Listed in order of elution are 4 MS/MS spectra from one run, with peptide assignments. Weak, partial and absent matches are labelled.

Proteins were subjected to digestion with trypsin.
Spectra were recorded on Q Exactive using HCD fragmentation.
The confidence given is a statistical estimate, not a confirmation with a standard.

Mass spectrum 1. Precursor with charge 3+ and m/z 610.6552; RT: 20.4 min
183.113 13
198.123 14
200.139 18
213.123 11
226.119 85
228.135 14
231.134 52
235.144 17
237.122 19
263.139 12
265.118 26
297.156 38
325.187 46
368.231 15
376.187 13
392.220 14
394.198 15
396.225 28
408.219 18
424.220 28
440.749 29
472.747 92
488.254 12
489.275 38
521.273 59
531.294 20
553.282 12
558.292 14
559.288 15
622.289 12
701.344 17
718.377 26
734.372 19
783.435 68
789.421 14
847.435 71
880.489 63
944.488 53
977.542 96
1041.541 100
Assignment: not identified

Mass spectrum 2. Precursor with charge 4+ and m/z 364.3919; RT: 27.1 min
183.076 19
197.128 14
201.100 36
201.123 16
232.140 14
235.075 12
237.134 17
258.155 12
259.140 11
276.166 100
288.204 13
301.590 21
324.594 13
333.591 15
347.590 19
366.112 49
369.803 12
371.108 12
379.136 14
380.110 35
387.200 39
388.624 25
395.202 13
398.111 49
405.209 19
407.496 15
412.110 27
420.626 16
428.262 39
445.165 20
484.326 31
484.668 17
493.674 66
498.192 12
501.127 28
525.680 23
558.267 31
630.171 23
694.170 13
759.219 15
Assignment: SM[Oxidation]YEEEINETR plus a calcium ion in place of two protons (+37.947 Da), site not determined
Posterior probability: 0.40
Matched peaks: 276.17: y2, 387.20: y3-H2O, 501.13: b4-CH4SO, 630.17: b5-CH4SO, 405.21: y3, 759.22: b6-CH4SO, 694.17: b5, 258.16: y2-H2O, 235.08: b2, 259.14: y2-NH3

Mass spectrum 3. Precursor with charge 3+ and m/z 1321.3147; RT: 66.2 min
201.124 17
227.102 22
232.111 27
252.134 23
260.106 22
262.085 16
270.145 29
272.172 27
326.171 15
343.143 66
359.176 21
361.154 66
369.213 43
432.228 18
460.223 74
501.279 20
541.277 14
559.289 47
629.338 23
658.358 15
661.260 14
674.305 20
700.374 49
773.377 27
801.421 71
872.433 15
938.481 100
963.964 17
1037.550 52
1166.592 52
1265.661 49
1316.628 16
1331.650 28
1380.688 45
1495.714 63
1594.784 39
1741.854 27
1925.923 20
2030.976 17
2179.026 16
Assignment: VTC[Carbamidomethyl]VVVDISKDDPEVQFSW[Oxidation]FVDDVEVHTAQTQPR
Posterior probability: 0.70
Matched peaks: 938.48: y8, 460.22: b4, 801.42: y7, 343.14: b3-H2O, 361.15: b3, 1495.71: y13, 1037.55: y9, 1166.59: y10, 700.37: y6, 1265.66: y11, 559.29: b5, 1380.69: y12, 1594.78: y14, 1331.65: b12, 232.11: internal C[Carbamidomethyl]V-CO, 272.17: y2, 1741.85: y15, 629.34: y5, 260.11: internal C[Carbamidomethyl]V, 227.10: internal PE, 359.18: internal C[Carbamidomethyl]VV, 501.28: y4, 1925.92: y16-H2O, 432.23: a4, 201.12: b2, 262.09: internal TC[Carbamidomethyl], 658.36: b6, 326.17: internal PEV, 541.28: b5-H2O

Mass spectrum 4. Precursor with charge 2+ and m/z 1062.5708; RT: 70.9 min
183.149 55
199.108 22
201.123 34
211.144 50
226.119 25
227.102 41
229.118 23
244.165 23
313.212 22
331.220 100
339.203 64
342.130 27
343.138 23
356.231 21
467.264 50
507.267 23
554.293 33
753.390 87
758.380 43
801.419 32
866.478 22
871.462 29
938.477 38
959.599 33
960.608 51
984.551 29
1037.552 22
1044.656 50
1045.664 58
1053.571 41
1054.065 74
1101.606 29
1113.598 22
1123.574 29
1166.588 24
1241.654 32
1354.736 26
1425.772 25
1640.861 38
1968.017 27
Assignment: [Delta:H(2)C(2)]-LAQQSQALQELISELDRR
Posterior probability: 0.40
Matched peaks: 331.22: y2, 753.39: b7, 1054.07: parent-NH3^2+, 339.20: b3, 183.15: a2, 467.26: b4, 211.14: b2, 758.38: y6-NH3, 1053.57: parent-H2O^2+, 1640.86: y14-NH3, 201.12: internal IS, 554.29: b5, 1241.65: y10-NH3, 984.55: y8-NH3, 871.46: y7-NH3, 1123.57: b10, 1968.02: y17-NH3, 1354.74: y11-NH3, 1425.77: y12-NH3, 229.12: internal LD, 866.48: b8, 313.21: y2-H2O, 1113.60: y9-NH3